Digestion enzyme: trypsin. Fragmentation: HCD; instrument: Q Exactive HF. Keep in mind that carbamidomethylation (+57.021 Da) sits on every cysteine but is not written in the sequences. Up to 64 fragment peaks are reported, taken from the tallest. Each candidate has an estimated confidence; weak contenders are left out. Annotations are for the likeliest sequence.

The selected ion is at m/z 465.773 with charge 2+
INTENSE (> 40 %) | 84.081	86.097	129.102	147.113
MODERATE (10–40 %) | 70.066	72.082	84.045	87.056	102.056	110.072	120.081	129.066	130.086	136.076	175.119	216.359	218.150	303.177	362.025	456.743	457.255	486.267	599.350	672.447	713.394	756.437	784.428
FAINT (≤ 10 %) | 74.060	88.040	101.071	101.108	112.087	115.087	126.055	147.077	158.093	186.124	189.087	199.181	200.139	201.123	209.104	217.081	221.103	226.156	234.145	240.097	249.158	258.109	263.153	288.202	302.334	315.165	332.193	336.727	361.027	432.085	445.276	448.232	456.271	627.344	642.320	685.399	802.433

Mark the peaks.
m/z 147.113: y1
m/z 218.150: y2
m/z 332.193: y3
m/z 445.276: y4
m/z 486.267: b4
m/z 599.350: b5
m/z 713.394: b6
m/z 784.428: b7
m/z 129.102: y1-18
m/z 130.086: y1-17
m/z 200.139: y2-18
m/z 201.123: y2-17
m/z 315.165: y3-17
m/z 685.399: a6
m/z 756.437: a7
m/z 457.255: prec-17(2+)
m/z 84.045: Imm-E-18
m/z 84.081: Imm-K-17
m/z 86.097: Imm-L/I
m/z 87.056: Imm-N
m/z 101.108: Imm-K
m/z 102.056: Imm-E
m/z 112.087: Imm-R-17

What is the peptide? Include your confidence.
RLSEINAK
Estimated probability: 0.99
Next best: -

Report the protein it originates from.
Putative Seryl-tRNA synthetase/ Spindle pole protein (QR46_3201, A0A132NRU6), residues 598 to 605.